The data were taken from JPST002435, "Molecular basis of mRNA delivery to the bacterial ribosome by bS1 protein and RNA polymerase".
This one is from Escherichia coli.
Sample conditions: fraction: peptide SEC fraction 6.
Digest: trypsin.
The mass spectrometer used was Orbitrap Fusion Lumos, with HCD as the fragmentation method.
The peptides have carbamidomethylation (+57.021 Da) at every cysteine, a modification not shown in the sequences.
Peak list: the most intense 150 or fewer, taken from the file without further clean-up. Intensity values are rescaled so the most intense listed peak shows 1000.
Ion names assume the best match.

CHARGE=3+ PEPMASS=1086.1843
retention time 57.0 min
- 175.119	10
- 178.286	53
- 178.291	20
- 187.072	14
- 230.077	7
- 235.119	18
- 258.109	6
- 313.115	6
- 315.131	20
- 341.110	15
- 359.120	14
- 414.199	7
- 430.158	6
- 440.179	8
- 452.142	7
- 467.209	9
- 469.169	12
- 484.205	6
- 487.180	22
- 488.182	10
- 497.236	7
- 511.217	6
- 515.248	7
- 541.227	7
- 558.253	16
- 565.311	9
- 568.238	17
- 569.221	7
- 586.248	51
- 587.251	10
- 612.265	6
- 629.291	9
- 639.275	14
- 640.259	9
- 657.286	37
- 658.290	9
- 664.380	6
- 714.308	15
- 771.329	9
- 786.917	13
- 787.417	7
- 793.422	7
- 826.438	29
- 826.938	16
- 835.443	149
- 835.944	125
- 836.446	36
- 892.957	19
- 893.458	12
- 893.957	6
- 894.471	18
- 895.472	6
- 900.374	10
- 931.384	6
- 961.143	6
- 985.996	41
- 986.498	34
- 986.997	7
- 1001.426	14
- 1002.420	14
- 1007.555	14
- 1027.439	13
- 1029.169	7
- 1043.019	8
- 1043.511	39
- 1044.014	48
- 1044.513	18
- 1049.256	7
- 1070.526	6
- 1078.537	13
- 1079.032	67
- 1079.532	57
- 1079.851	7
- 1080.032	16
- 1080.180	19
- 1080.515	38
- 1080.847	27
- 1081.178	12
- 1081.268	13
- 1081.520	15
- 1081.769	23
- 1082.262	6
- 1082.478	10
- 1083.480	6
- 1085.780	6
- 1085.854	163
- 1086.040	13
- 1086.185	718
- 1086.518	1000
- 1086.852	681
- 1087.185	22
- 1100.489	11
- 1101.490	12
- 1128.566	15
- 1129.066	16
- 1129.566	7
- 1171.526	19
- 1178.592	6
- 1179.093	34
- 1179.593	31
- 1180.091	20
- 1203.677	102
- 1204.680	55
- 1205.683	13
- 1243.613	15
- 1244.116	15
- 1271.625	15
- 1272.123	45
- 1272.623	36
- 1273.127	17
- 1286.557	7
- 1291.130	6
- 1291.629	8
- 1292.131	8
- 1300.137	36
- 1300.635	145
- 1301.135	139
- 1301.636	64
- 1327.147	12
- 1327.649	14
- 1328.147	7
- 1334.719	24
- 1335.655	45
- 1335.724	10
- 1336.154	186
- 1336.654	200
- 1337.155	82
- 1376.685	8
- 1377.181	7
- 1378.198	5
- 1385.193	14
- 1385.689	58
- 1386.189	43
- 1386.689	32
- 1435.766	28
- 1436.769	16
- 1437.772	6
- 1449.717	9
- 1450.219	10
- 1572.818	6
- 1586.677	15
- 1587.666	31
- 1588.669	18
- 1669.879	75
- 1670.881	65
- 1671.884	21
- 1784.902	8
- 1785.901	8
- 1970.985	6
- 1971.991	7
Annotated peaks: y1 +R 175.119 | y5 565.311 | y6 +V 664.380 | y7 +E 793.422 | y8 +T 894.471 | y9 +I 1007.555 | y11 +PV 1203.677 | y12 +M 1334.719 | y13 +T 1435.766 | y14 +H 1572.818 | y14++ 786.917 | y15 +P 1669.879 | y15++ 835.443 | y16 +D 1784.902 | y16++ 892.957 | y17 +W 1970.985 | y17++ 985.996 | y18++ +N[+0.9840] 1043.511 | y19++ +A 1079.032 | y20++ +V 1128.566 | y21++ +T 1179.093 | y22++ +E 1243.613 | y23++ +G 1272.123 | y24++ +G 1300.635 | y25++ +A 1336.154 | y26++ +V 1385.689 | y27++ +Q 1449.717 | b3 +GDG 230.077 | b4 +E 359.120 | b5 +Q 487.180 | b6 +V 586.248 | b7 +A 657.286 | b8 +G 714.308 | b9 +G 771.329 | b10 +E 900.374 | b11 +T 1001.426 | b12 +V 1100.489 | b13 +A 1171.526 | b14 +N[+0.9840] 1286.557 | b16 +WD 1587.666 | b20++ 1027.439 | y15-H2O++ 826.438 | y25-H2O++ 1327.147 | y26-H2O++ 1376.685 | b4-H2O 341.110 | b5-H2O 469.169 | b6-H2O 568.238 | b6-NH3 569.221 | b7-H2O 639.275 | b7-NH3 640.259 | b12-H2O 1082.478 | a6 558.253 | a7 629.291 | p-H2O+++ 1080.180 | p+++ 1086.185 | int(GE) 187.072 | int(PH) 235.119 | int(EQ) 258.109 | int(GEQ) 315.131 | int(GEQV) 414.199 | int(DGEQ) 430.158 | int(PHTM) 467.209 | int(AN[+0.9840]WD) 488.182 | b6 iso1 587.251 | b7 iso1 658.290 | y14++ iso1 787.417 | y15-H2O++ iso1 826.938 | y15++ iso1 835.944 | y15++ iso2 836.446 | y16++ iso1 893.458 | y16++ iso2 893.957 | y8 iso1 895.472 | y17++ iso1 986.498 | y17++ iso2 986.997 | b11 iso1 1002.420 | y18++ iso1 1044.014 | y18++ iso2 1044.513 | y19++ iso1 1079.532 | y19++ iso2 1080.032 | p-H2O+++ iso1 1080.515 | p-H2O+++ iso2 1080.847 | p-H2O+++ iso3 1081.178 | b12-H2O iso1 1083.480 | p+++ iso1 1086.518 | p+++ iso2 1086.852 | p+++ iso3 1087.185 | b12 iso1 1101.490 | y20++ iso1 1129.066 | y20++ iso2 1129.566 | y21++ iso1 1179.593 | y21++ iso2 1180.091 | y11 iso1 1204.680 | y11 iso2 1205.683 | y22++ iso1 1244.116 | y23++ iso1 1272.623 | y23++ iso2 1273.127 | y24++ iso1 1301.135 | y24++ iso2 1301.636 | y25-H2O++ iso1 1327.649 | y25-H2O++ iso2 1328.147 | y12 iso1 1335.724 | y25++ iso1 1336.654 | y25++ iso2 1337.155 | y26-H2O++ iso1 1377.181 | y26++ iso1 1386.189 | y26++ iso2 1386.689 | y13 iso1 1436.769 | y13 iso2 1437.772 | y27++ iso1 1450.219 | b16 iso1 1588.669 | y15 iso1 1670.881 | y15 iso2 1671.884 | y16 iso1 1785.901 | y17 iso1 1971.991
Putative peptide: GDGEQVAGGETVAN[+0.9840]WDPHTMPVITEVSGFVR, 99%
Modifications: deamidation on N14; Calculated monoisotopic mass: 3255.5143 Da; Error: +5.2 ppm; Share of listed intensity explained: 90%; From protein: DNA-directed RNA polymerase subunit beta' (rpoC, P0A8T8); Protein's organism: Escherichia coli; Observed mass: 3255.531 Da; Residues the ladder does not order: G1-G3, P21-V22, S27-V30